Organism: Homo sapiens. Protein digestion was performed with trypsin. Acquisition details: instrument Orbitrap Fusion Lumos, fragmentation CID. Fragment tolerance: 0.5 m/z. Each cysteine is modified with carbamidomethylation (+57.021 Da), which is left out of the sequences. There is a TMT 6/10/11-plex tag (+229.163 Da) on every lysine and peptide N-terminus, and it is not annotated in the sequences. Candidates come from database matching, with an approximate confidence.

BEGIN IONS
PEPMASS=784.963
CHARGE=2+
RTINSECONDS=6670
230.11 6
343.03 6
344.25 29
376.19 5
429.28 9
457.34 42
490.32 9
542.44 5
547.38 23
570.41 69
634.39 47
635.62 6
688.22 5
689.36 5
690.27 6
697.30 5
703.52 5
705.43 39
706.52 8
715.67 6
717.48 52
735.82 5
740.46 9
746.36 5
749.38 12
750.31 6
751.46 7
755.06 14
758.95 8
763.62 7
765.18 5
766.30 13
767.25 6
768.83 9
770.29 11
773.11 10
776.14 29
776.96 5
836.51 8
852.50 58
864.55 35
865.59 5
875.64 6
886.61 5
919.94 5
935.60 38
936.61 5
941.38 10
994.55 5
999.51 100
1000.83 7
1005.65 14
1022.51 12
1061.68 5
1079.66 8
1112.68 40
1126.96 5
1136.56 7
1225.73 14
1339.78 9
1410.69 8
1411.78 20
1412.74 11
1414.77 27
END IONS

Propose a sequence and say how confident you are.
- NLLFFASGGGK (confidence 0.99)

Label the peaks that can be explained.
376.19 -> y1; 490.32 -> y3; 547.38 -> y4; 634.39 -> y5; 705.43 -> y6; 852.50 -> y7; 999.51 -> y8; 1112.68 -> y9; 1225.73 -> y10; 344.25 -> b1; 457.34 -> b2; 570.41 -> b3; 717.48 -> b4; 864.55 -> b5; 935.60 -> b6; 1022.51 -> b7; 1079.66 -> b8; 1136.56 -> b9; 1005.65 -> b7-NH3; 1061.68 -> b8-H2O; 429.28 -> a2; 542.44 -> a3; 836.51 -> a5; 994.55 -> a7; 776.14 -> prec-H2O++; 706.52 -> y6 iso1; 865.59 -> b5 iso1; 936.61 -> b6 iso1

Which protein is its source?
BOS complex subunit NCLN (NCLN, Q969V3), residues 269 to 279.

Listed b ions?
b1, b2, b3, b4, b5, b6, b7, b8 and b9.

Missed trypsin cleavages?
The peptide contains none.